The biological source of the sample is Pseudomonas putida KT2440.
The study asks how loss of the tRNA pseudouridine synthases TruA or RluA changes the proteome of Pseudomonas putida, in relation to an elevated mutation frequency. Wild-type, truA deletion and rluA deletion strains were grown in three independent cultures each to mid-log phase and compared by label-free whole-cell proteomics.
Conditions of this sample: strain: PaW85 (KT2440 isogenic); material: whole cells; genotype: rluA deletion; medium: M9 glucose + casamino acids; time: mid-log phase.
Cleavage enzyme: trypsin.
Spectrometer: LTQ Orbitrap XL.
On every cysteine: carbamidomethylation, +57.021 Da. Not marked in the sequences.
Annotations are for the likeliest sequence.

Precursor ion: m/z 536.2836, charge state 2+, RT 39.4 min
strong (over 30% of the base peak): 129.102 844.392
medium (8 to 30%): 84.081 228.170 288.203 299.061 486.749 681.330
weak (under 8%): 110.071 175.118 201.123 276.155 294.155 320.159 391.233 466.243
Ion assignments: {"175.118": "y1 +R", "466.243": "y3 +YQ", "681.330": "y5 +SQ", "844.392": "y6 +Y", "486.749": "y7^2+ +K", "228.170": "b2 +VK", "391.233": "b3 +Y", "84.081": "imm(K-NH3)"}
Leading candidate: VKYSQYQR
Confidence: 99%
PTMs: none | Error: +1.6 ppm | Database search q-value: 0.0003 | From protein: Probable efflux pump outer membrane protein TtgC (ttgC, Q88N32) | Observed mass: 1070.553 Da | Residues the ladder does not order: S4-Q5, Y6-Q7